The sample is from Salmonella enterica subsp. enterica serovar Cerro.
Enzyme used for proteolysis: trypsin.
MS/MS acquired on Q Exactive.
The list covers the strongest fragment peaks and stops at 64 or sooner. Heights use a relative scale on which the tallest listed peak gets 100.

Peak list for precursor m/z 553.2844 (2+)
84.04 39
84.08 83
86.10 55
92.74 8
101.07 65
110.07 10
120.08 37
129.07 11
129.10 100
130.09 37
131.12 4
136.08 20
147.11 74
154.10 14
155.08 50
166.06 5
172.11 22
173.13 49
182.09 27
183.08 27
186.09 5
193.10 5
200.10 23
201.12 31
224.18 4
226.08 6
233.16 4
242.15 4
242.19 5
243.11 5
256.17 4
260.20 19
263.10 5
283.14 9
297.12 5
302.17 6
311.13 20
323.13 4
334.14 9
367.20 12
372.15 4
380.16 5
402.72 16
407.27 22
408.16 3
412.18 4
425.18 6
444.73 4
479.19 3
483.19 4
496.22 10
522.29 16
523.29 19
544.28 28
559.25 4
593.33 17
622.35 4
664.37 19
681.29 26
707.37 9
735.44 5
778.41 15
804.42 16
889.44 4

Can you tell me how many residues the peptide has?
10 residues long.

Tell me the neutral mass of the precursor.
In daltons, 1104.554, from (m/z − 1.00728) × 2.

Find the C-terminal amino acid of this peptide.
Lysine (K).

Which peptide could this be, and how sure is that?
1. QAQNAADFLK (99%)

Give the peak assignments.
84.04 = Q-NH3 immonium, 84.08 = K-NH3 immonium, 86.10 = L/I immonium, 101.07 = a1+, 120.08 = F immonium, 129.10 = y1-H2O+, 130.09 = y1-NH3+, 147.11 = y1+, 172.11 = a2+, 182.09 = b2-H2O+, 183.08 = b2-NH3+, 186.09 = int(NA), 200.10 = b2+, 242.19 = y2-H2O+, 243.11 = int(QN), 260.20 = y2+, 263.10 = int(DF), 311.13 = b3-NH3+, 334.14 = int(ADF), 372.15 = int(NAAD), 407.27 = y3+, 425.18 = b4-NH3+, 444.73 = y8-H2O++, 496.22 = b5-NH3+, 522.29 = y4+, 544.28 = precursor-H2O++, 593.33 = y5+, 664.37 = y6+, 681.29 = b7-H2O+, 778.41 = y7+, 889.44 = y8-NH3+